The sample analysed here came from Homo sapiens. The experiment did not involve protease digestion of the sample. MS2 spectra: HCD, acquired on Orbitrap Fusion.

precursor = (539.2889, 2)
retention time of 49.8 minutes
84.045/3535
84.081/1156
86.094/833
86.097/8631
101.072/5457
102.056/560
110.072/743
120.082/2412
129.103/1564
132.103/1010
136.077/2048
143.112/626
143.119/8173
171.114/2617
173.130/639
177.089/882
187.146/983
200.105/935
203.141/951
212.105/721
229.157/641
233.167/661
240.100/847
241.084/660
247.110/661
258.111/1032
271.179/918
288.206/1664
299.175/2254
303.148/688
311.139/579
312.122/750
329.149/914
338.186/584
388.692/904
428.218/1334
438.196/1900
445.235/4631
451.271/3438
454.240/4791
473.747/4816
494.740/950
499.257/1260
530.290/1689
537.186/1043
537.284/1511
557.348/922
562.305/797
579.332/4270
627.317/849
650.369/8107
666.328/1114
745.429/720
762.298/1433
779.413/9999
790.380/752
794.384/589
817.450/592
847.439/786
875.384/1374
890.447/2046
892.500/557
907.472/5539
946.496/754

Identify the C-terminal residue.
L/I, leucine or isoleucine.

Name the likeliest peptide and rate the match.
GLQEAQYRL
Conf.: confident

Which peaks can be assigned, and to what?
132.10  y1
288.21  y2
451.27  y3
579.33  y4
650.37  y5
779.41  y6
907.47  y7
454.24  y7++
171.11  b2
299.18  b3
428.22  b4
499.26  b5
627.32  b6
790.38  b7
473.75  b8++
562.31  y4-NH3
890.45  y7-NH3
445.24  y7-H2O++
143.12  a2
271.18  a3
530.29  precursor-H2O++
200.11  int AQ
240.10  int QE-H2O
258.11  int QE
311.14  int QEA-H2O
329.15  int QEA
84.05  E-H2O immonium
86.10  L/I immonium
101.07  Q immonium
102.06  E immonium
136.08  Y immonium

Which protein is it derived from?
Probable ATP-dependent RNA helicase DDX10 (DDX10, Q13206), residues 83 to 91.

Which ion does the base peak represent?
The peak at m/z 779.413 is the ion y6, which here means the last 6 residues (EAQYRL), charge 1+.